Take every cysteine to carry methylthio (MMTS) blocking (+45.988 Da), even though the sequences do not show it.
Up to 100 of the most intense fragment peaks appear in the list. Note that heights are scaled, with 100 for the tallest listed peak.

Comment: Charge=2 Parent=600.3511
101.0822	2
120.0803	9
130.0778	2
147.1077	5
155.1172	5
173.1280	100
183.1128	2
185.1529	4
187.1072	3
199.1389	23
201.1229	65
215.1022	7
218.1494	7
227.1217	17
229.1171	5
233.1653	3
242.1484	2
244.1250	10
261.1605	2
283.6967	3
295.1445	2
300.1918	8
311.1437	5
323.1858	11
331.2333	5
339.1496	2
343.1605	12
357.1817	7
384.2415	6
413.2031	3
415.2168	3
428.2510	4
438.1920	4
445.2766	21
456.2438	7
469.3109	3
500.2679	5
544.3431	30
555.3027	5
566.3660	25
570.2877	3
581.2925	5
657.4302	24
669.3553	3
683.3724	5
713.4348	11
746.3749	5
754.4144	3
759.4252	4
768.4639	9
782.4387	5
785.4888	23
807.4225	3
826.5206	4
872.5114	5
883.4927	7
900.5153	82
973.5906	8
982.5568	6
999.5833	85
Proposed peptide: SIVDQIVNLAK
Estimated probability: 0.99
Formula: C53H94N14O17
Precursor mass error: -3.7 ppm
Backbone bonds with an ion: 8 of 10
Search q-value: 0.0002
Neutral mass: 1198.688 Da
Fragment ions: 173.1280 = a2, 183.1128 = b2-H2O, 187.1072 = int VD-CO, 201.1229 = b2, 215.1022 = int VD, 218.1494 = y2, 242.1484 = int QI, 300.1918 = b3, 331.2333 = y3, 343.1605 = int VDQ, 415.2168 = b4, 428.2510 = y4-NH3, 445.2766 = y4, 456.2438 = int IVDQ, 544.3431 = y5, 657.4302 = y6, 768.4639 = y7-NH3, 785.4888 = y7, 883.4927 = y8-NH3, 900.5153 = y8, 982.5568 = b9, 999.5833 = y9

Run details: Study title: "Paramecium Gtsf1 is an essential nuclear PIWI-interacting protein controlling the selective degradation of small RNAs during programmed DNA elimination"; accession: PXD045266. Taxon: Paramecium triaurelia. Sample details: strain: 51; material: whole cells; time: about 1.5 h before onset of autogamy; extract: anti-FLAG immunoprecipitation. Digestion was done with trypsin. MS instrument: LTQ Orbitrap Elite.